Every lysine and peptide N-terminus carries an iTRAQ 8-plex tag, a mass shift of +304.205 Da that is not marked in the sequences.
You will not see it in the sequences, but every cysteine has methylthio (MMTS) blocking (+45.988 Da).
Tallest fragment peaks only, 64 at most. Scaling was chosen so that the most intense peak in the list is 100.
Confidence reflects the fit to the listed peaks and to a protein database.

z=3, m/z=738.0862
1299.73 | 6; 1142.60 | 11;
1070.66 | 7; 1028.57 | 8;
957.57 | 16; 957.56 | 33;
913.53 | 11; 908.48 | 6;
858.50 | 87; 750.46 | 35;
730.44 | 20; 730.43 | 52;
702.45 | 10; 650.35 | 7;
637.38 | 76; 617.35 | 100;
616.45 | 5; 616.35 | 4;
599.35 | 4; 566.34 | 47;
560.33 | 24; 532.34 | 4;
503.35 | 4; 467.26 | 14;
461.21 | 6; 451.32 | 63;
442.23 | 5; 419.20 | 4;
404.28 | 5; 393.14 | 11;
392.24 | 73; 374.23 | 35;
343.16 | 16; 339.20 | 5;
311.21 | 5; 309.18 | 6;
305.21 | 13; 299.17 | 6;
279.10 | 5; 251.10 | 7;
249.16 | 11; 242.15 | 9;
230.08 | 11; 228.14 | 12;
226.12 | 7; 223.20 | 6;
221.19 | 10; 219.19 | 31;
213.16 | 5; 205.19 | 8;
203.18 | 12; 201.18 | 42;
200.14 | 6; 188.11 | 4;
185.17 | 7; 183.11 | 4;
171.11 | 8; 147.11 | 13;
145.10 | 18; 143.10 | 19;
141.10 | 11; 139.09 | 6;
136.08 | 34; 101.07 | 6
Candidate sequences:
  SPAGLQVLNDYLADK	0.99
Modified residues: only the fixed ones; Monoisotopic mass: 2211.2361 Da; Backbone bonds with an ion: 13 of 14; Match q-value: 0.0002; Precursor neutral mass: 2211.237 Da; Order not fixed by the main ion series: P2-A3
What each peak is:
- b4, 617.35
- b6, 858.50
- y3, 637.38
- b1, 392.24
- y1, 451.32
- y2, 566.34
- y4, 750.46
- imm Y, 136.08
- b3, 560.33
- b5, 730.44
- int LND, 343.16
- b7, 957.57
- int PAGLQ, 467.26
- intact tag, 305.21
- int QV, 228.14
- int NDY, 393.14
- y5, 913.53
- int ND, 230.08
- y7, 1142.60
- a5, 702.45
- int LQ, 242.15
- y6, 1028.57
- int GL, 171.11
- int PAG, 226.12
- b8, 1070.66
- int DY-CO, 251.10
- int VL-CO, 185.17
- int GLQ, 299.17
- b10, 1299.73
- imm Q, 101.07
- int QV-CO, 200.14
- int PAGL, 339.20
- int DY, 279.10
- int VL, 213.16
- a3, 532.34
- b4-H2O, 599.35

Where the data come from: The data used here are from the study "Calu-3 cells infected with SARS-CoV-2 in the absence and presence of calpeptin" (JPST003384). The origin of the sample is Homo sapiens. The study examines how the proteome of the human lung adenocarcinoma cell line Calu-3 changes on SARS-CoV-2 infection. Infection was done with and without calpeptin, a cysteine protease inhibitor that acts on the viral protease Mpro and on host cathepsin L and calpain. Each sample was fractionated, apparently by cation exchange, and the fractions were analysed by LC-MS/MS. Sample conditions: strain: Calu-3; material: cells. Digested with trypsin. Acquisition was done on TripleTOF 5600.